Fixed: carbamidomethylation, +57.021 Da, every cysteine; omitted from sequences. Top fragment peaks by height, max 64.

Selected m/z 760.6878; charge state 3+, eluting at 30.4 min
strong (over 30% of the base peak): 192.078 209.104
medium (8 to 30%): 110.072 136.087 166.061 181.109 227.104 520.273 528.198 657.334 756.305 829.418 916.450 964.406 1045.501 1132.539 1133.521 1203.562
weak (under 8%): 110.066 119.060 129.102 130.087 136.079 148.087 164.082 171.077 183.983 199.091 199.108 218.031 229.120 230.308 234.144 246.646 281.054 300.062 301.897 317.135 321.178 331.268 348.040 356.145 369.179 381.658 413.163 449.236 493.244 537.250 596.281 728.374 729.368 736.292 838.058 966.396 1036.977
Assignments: 110.07 (imm H), 129.10 (y1-H2O+), 130.09 (y1-NH3+), 181.11 (a2+), 199.11 (int PE-CO), 209.10 (b2+), 227.10 (int PE), 229.12 (int DL), 234.14 (y2+), 321.18 (y3+), 356.15 (int PEE), 449.24 (y4+), 520.27 (y5+), 528.20 (int PEEGD), 657.33 (y6+), 728.37 (y7+), 736.29 (b7+), 829.42 (y8+), 916.45 (y9+), 964.41 (b9+), 1045.50 (y10+), 1132.54 (y11+), 1203.56 (y12+)
Possible sequences:
* AHPEEGDLDLASESTAHAQSSK	99%
Theoretical neutral mass: 2279.0302 Da
Precursor error: +5.0 ppm
Intensity explained: 65%
Bonds covered: 14 of 21
Measured neutral mass: 2279.042 Da
Stretches of unproven order: A1-H2, P3-D7, L8-D9, S21-K22

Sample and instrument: Source species: Homo sapiens. Fragmentation was carried out by HCD.